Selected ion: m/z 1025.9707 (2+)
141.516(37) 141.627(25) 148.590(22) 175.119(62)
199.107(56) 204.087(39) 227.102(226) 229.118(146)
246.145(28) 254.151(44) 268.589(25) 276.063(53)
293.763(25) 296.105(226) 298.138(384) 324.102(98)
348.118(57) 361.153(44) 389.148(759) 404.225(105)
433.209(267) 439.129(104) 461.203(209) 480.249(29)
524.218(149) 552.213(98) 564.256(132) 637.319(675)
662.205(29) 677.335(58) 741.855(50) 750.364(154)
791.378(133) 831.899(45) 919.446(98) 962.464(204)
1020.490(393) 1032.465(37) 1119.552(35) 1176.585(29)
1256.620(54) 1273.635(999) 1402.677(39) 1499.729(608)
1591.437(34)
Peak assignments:
1273.635  y11
389.148  b3
637.319  y11^2
1499.729  y13
1020.490  y8
227.102  int. PE
296.105  int. C[Carbamidomethyl]Y-CO
750.364  y13^2
524.218  a4
229.118  b2
791.378  y6
564.256  y4
404.225  y3
439.129  int. DC[Carbamidomethyl]Y
324.102  int. C[Carbamidomethyl]Y
919.446  y7
552.213  b4
175.119  y1
677.335  y5
199.107  int. PE-CO
1256.620  y11-NH3
276.063  int. DC[Carbamidomethyl]
741.855  y13-NH3^2
831.899  y14^2
361.153  a3
254.151  int. PGV
1402.677  y12
1119.552  y9
1176.585  y10
Peptide: IDC[Carbamidomethyl]YPEPGVTQNLC[Carbamidomethyl]TQR
Certainty: confident
Modifications: carbamidomethylation on C3 and carbamidomethylation on C14 | Elemental formula: C85H135N25O30S2 | Theoretical neutral mass: 2049.9248 Da | Precursor mass error: +1.0 ppm | Explained intensity: 80% | Backbone bonds with an ion: 14 of 16 | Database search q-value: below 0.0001 | Protein: Maltase (TRIADDRAFT_26932, B3RZE9) | Location: 75-91 | Residues the ladder does not order: I1-D2, T15-Q16

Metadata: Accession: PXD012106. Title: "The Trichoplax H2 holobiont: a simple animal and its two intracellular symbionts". The origin of the sample is Trichoplax sp. H2. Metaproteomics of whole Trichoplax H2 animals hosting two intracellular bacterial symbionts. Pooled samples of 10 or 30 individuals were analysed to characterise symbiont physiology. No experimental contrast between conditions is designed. Recorded for this sample: material: whole animals. Proteins were proteolysed with trypsin. Spectra were recorded on Q Exactive using HCD fragmentation.